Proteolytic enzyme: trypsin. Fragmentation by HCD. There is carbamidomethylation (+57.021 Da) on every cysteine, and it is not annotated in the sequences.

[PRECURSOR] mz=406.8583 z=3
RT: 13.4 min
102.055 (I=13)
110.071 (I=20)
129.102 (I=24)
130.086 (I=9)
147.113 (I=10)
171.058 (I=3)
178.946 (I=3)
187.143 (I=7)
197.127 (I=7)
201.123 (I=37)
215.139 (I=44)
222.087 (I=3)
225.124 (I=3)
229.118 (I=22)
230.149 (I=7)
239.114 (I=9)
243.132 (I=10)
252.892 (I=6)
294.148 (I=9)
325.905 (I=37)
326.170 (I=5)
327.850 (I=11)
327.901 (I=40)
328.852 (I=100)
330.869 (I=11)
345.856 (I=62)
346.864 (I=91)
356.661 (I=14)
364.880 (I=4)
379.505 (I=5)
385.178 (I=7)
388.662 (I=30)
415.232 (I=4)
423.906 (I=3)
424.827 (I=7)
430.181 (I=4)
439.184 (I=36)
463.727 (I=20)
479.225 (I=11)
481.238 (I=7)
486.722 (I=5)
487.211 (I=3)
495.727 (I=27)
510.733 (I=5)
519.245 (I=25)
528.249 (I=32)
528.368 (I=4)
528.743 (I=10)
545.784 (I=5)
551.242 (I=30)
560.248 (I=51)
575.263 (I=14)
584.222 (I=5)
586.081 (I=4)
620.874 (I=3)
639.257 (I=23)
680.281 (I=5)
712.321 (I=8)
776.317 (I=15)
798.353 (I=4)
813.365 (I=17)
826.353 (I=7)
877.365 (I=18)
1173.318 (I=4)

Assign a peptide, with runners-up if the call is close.
VEITHCGQM[+15.9949]K [99%]

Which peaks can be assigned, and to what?
immonium E (102.055); immonium H (110.071); y1-H2O (129.102); y1-NH3 (130.086); y1 (147.113); a2 (201.123); b2 (229.118); y2-CH4SO (230.149); y2 (294.148); y6-CH4SO++ (356.661); y6++ (388.662); y4-CH4SO (415.232); y7-H2O++ (430.181); y7++ (439.184); y8-CH4SO++ (463.727); y4 (479.225); int(EITH) (481.238); y8-H2O++ (486.722); y8-NH3++ (487.211); y8++ (495.727); y9-CH4SO++ (528.249); y9-H2O++ (551.242); y9++ (560.248); y5-CH4SO (575.263); y5 (639.257); y6-CH4SO (712.321); y6 (776.317); y7-CH4SO (813.365); y7 (877.365)

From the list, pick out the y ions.
y1, y2, y4, y5, y6, y7, y8 and y9.

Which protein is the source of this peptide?
Protein argonaute-2 (AGO2, Q9UKV8), residues 267 to 276.